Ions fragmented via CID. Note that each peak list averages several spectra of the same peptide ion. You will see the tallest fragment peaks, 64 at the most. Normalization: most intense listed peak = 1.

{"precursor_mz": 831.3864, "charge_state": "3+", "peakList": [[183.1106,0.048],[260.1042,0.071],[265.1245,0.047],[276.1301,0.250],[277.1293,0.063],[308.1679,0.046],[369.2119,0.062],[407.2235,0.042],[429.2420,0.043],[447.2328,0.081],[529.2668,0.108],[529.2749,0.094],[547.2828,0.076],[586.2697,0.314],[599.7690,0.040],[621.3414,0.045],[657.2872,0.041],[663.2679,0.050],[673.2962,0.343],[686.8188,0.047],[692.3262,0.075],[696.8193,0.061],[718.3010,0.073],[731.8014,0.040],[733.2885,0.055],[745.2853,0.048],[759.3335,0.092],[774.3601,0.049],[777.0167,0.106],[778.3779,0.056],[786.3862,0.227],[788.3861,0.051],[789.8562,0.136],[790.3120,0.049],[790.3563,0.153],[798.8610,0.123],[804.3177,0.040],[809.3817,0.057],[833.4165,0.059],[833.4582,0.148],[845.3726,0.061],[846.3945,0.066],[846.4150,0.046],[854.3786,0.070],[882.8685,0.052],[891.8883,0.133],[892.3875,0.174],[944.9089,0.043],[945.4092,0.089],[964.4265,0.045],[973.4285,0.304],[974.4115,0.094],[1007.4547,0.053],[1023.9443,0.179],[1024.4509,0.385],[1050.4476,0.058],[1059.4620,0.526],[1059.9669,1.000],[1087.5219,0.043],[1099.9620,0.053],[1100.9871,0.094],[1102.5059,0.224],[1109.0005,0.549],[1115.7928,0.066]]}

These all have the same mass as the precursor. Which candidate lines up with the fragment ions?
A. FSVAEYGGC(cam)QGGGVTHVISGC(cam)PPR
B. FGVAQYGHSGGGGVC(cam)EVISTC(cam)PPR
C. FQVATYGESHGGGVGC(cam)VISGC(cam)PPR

(C)

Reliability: near certain, 99%
Fragment matches: {"y3": 369.21, "y4++": 265.12, "y5": 586.27, "y6": 673.30, "y7": 786.39, "y10": 1102.51, "y14++": 686.82, "y16++": 798.86, "y18++": 891.89, "y19++": 973.43, "y20++": 1023.94, "y21++": 1059.46, "y22++": 1109.00, "b2": 276.13, "b5": 547.28, "b16++": 804.32, "y16-H2O++": 789.86, "y16-NH3++": 790.36, "y17-H2O++": 854.38, "y18-H2O++": 882.87, "y19-H2O++": 964.43, "y21-H2O++": 1050.45, "y22-H2O++": 1099.96, "b5-H2O": 529.27, "b6-H2O": 692.33, "b17-NH3++": 845.37, "b19-H2O++": 944.91, "b19-NH3++": 945.41, "internal C(cam)V": 260.10, "b2 isotope": 277.13, "y18++ isotope": 892.39, "y20++ isotope": 1024.45, "y21++ isotope": 1059.97}